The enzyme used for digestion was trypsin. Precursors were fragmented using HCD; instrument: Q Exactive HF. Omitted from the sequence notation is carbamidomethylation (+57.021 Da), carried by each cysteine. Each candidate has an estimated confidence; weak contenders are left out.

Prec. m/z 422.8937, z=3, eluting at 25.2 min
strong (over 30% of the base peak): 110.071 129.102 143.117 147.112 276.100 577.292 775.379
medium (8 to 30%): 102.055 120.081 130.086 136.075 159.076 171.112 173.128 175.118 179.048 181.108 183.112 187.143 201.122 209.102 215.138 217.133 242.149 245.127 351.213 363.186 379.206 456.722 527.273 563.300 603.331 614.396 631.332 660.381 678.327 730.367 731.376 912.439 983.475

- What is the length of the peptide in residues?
  The peptide has 12 residues.

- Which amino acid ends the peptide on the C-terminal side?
  K, lysine.

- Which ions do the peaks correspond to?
  147.112 = y1+, 363.186 = y3+, 563.300 = y5+, 678.327 = y6+, 775.379 = y7+, 912.439 = y8+, 456.722 = y8++, 983.475 = y9+, 577.292 = y11++, 171.112 = b2+, 129.102 = y1-H2O+, 130.086 = y1-NH3+, 143.117 = a2+, 173.128 = internal LS-CO, 181.108 = internal AH-CO, 183.112 = internal LS-H2O, 201.122 = internal LS, 209.102 = internal AH, 242.149 = internal GIA, 379.206 = internal GIAH, 102.055 = immonium E, 110.071 = immonium H

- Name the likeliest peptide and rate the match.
  - IGIAHPDLSSEK | firm

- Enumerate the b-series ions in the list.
  b2.

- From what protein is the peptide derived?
  Uncharacterized protein LOC116286772 (LOC116286772, A0A6P8H0K1, Actinia tenebrosa), residues 23 to 34.

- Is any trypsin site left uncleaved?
  Count: 0.